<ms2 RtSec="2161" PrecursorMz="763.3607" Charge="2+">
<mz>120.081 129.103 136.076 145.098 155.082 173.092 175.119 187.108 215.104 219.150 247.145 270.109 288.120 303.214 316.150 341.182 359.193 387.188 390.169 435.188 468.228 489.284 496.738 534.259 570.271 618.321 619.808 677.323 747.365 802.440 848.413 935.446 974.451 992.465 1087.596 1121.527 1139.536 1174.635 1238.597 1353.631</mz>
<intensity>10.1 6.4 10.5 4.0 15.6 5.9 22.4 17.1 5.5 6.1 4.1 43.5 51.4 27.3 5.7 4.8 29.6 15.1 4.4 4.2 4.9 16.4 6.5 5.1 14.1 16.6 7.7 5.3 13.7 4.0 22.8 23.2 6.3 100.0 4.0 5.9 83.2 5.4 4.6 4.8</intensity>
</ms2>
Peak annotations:
  175.119 y1+
  303.214 y2+
  489.284 y4+
  618.321 y5+
  747.365 y6+
  848.413 y7+
  935.446 y8+
  468.228 y8++
  992.465 y9+
  496.738 y9++
  1139.536 y10+
  570.271 y10++
  1238.597 y11+
  619.808 y11++
  1353.631 y12+
  677.323 y12++
  173.092 b2+
  288.120 b3+
  387.188 b4+
  534.259 b5+
  974.451 y9-H2O+
  1121.527 y10-H2O+
  155.082 b2-H2O+
  270.109 b3-H2O+
  145.098 a2+
  359.193 a4+
  187.108 internal DV-CO
  215.104 internal DV
  219.150 internal VF-CO
  247.145 internal VF
  316.150 internal TDV
  120.081 imm. F
Sequence: ATDVFGSTEEGEKR, secure
Modified residues: none
Theoretical neutral mass: 1524.7056 Da
Precursor error: +0.8 ppm
From protein: 26S proteasome non-ATPase regulatory subunit 12 (PSMD12, O00232)
Organism: Homo sapiens

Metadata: Species of origin: Homo sapiens. The fragmentation method was HCD.